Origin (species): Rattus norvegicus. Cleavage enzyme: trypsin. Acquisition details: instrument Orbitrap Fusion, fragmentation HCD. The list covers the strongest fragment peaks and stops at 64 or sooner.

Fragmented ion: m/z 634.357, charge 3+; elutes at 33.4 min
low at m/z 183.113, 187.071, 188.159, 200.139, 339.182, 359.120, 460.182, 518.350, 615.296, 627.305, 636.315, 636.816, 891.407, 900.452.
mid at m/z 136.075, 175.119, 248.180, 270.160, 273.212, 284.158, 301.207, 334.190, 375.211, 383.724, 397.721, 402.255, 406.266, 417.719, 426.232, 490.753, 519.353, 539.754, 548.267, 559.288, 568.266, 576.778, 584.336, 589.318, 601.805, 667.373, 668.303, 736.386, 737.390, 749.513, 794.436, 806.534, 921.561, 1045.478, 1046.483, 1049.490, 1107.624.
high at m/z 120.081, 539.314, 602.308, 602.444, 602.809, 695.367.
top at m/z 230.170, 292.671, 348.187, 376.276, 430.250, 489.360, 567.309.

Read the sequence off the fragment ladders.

Precursor record: m/z 634.357 | charge 3+ | neutral mass 1900.049 Da.

From a start of water plus a proton (19.018), the y ions read from the C-terminal end:
y1 376.276: +357.258 = K(+229.16)
y2 489.360: +113.084 = L/I
y3 602.444: +113.084 = L/I
y4 749.513: +147.069 = F
y5 806.534: +57.021 = G
y6 921.561: +115.027 = D
y? 1107.624: +186.063 = a gap, perhaps W, or A + D, or E + G
Last y ion to MH+: 793.43 = a stretch that the mass alone does not identify

From the N-terminus, the b series, with one proton (1.007) as its origin:
b1 301.207: +300.200 = A with the terminal +229.16
b2 430.250: +129.043 = E
b3 567.309: +137.059 = H
b4 695.367: +128.058 = Q
b5 794.436: +99.069 = V

Reading, N- to C-terminus: [TMT6plex]-AEHQV{186.063}DGFLLK[TMT6plex] (unresolved stretches are given as masses). L = Leu or Ile.

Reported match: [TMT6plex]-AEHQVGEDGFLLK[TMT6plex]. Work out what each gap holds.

- GE: calculated 186.064, observed 186.063
The whole peptide comes to 1900.046 Da, against 1900.049 measured.

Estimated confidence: 99%
Identified fragments: 348.187 b4++, 567.309 b3+, 376.276 y1+, 430.250 b2+, 489.360 y2+, 230.170 whole tag, 602.444 y3+, 695.367 b4+, 539.314 a3+, 120.081 immonium F, 284.158 b3++, 806.534 y5+, 548.267 b8++, 576.778 b9++, 426.232 b6++, 397.721 b5++, 301.207 b1+, 402.255 a2+, 921.561 y6+, 1107.624 y8+, 417.719 b6-NH3++, 749.513 y4+, 568.266 b9-NH3++, 539.754 b8-NH3++, 490.753 b7++, 794.436 b5+, 667.373 a4+, 273.212 a1+, 187.071 GE internal, 359.120 GEDG internal, 339.182 b4-H2O++